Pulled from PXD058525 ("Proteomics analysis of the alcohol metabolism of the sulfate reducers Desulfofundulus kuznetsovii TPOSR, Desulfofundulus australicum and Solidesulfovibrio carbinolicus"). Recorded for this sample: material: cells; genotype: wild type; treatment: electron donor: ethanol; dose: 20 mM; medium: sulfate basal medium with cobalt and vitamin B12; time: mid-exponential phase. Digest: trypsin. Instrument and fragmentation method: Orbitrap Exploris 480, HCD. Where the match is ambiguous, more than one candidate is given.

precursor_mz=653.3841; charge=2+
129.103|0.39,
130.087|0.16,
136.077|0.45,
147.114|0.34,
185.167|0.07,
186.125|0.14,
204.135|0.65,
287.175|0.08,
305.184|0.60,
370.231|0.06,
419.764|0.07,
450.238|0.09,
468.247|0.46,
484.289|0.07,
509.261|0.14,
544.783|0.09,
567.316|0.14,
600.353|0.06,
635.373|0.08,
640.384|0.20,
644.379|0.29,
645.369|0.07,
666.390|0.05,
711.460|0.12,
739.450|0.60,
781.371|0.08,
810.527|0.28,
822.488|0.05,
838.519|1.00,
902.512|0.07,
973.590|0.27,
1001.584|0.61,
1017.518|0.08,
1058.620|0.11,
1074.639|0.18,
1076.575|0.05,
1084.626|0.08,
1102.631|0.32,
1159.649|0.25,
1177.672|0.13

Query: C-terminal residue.
K (lysine).

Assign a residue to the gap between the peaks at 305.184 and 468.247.
gap=163.063; residue=tyrosine (Y); residue mass=163.063

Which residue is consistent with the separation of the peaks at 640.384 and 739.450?
The gap equals 99.066 and corresponds to valine (V), which has a residue mass of 99.068.

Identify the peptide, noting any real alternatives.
{"LVRDGVVVYTGK": 0.99}

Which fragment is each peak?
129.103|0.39 [y1-H2O],
130.087|0.16 [y1-NH3],
136.077|0.45 [Imm-Y],
147.114|0.34 [y1],
185.167|0.07 [a2],
186.125|0.14 [y2-H2O],
204.135|0.65 [y2],
287.175|0.08 [y3-H2O],
305.184|0.60 [y3],
370.231|0.06 [b7++],
419.764|0.07 [b8++],
450.238|0.09 [y4-H2O],
468.247|0.46 [y4],
484.289|0.07 [b4],
509.261|0.14 [n/a],
544.783|0.09 [n/a],
567.316|0.14 [y5],
600.353|0.06 [n/a],
635.373|0.08 [n/a],
640.384|0.20 [b6],
644.379|0.29 [precursor-H2O++],
645.369|0.07 [n/a],
666.390|0.05 [y6],
711.460|0.12 [a7],
739.450|0.60 [b7],
781.371|0.08 [n/a],
810.527|0.28 [a8],
822.488|0.05 [n/a],
838.519|1.00 [b8],
902.512|0.07 [n/a],
973.590|0.27 [a9],
1001.584|0.61 [b9],
1017.518|0.08 [n/a],
1058.620|0.11 [n/a],
1074.639|0.18 [a10],
1076.575|0.05 [y10-NH3],
1084.626|0.08 [b10-H2O],
1102.631|0.32 [b10],
1159.649|0.25 [b11],
1177.672|0.13 [n/a]

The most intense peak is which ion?
The peak at m/z 838.519 belongs to b8, i.e. the first 8 residues (LVRDGVVV), charge 1+.